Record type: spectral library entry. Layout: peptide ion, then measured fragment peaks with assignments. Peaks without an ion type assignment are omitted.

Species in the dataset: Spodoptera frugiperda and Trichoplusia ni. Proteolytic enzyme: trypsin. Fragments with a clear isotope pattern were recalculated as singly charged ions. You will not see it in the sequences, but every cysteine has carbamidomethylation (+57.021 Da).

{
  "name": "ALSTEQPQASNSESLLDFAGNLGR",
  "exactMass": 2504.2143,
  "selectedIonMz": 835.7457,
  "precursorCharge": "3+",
  "mz": [120.080,157.133,173.128,175.119,185.128,189.087,201.123,226.119,228.132,229.117,231.097,232.141,272.160,342.200,345.227,355.198,359.158,384.187,442.241,459.268,484.241,502.253,516.290,587.328,612.299,630.314,734.395,849.424,926.459,962.504,1058.499,1075.590,1162.620,1291.657,1412.639,1413.622],
  "ab": [4,5,2,4,5,1,1,9,1,1,1,5,2,1,1,5,1,2,1,2,2,5,29,22,4,9,36,100,5,49,9,9,17,3,5,3],
  "ann": ["imm(F)","a2+","int LS-CO","y1+","b2+","int ST","int LS","int QP","int NL","int LD","int TE","y2+","b3+","int LLD","y3+","b4-H2O+","int TEQ","int PQAS","y4-NH3+","y4+","b5-H2O+","b5+","y5+","y6+","b6-H2O+","b6+","y7+","y8+","b9+","y9+","y20-NH3++","y10+","y11+","y12+","b14-H2O+","b14-NH3+"]
}
Est. probability: 99%